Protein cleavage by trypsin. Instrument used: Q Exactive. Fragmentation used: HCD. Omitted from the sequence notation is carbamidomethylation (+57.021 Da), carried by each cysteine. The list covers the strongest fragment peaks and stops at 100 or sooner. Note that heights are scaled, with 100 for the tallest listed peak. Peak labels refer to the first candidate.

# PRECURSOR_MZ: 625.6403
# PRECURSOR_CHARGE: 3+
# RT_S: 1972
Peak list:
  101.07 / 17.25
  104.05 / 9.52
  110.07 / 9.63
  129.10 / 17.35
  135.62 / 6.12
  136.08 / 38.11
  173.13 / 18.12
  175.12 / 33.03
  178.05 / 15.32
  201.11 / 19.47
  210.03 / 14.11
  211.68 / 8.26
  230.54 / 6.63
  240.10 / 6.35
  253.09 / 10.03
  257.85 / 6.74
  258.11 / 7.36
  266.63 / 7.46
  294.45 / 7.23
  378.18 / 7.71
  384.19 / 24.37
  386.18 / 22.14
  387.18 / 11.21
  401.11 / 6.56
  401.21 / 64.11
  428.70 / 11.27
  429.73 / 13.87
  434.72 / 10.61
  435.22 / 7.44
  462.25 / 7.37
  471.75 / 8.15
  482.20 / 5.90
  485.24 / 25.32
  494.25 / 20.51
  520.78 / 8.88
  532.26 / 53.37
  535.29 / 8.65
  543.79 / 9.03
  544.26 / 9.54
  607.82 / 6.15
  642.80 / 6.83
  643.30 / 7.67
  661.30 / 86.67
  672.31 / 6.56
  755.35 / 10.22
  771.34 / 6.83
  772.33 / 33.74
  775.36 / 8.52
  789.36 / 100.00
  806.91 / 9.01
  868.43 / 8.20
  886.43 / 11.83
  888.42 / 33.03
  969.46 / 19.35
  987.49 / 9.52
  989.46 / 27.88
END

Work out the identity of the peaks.
| m/z | ion |
|---|---|
| 175.12 | y1 +R |
| 401.21 | y3 +PE |
| 201.11 | y3(2+) |
| 532.26 | y4 +M |
| 266.63 | y4(2+) |
| 661.30 | y5 +E |
| 789.36 | y6 +Q |
| 888.42 | y7 +V |
| 989.46 | y8 +T |
| 672.31 | b5 |
| 387.18 | b6(2+) +T |
| 886.43 | b7 +L |
| 987.49 | b8 +T |
| 494.25 | b8(2+) |
| 543.79 | b9(2+) +V |
| 607.82 | b10(2+) +Q |
| 384.19 | y3-NH3 |
| 643.30 | y5-H2O |
| 771.34 | y6-H2O |
| 772.33 | y6-NH3 |
| 386.18 | y6-H2O(2+) |
| 755.35 | b6-H2O |
| 378.18 | b6-H2O(2+) |
| 868.43 | b7-H2O |
| 434.72 | b7-H2O(2+) |
| 435.22 | b7-NH3(2+) |
| 969.46 | b8-H2O |
| 485.24 | b8-H2O(2+) |
| 240.10 | internal QE-H2O |
| 253.09 | internal DH |
| 258.11 | internal QE |
| 482.20 | internal DHQT |
| 101.07 | immonium Q |
| 104.05 | immonium M |
| 110.07 | immonium H |
| 136.08 | immonium Y |

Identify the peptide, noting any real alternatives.
YKDHQTLTVQEMPER
Certainty: 0.99
Next best: nothing close

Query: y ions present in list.
y1, y3, y4, y5, y6, y7 and y8.

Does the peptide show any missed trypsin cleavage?
1, located after K2.

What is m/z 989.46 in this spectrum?
m/z 989.46 represents y8, namely the last 8 residues (TVQEMPER), charge 1+.

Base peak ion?
What appears at m/z 789.36 is y6, namely the last 6 residues (QEMPER), charge 1+.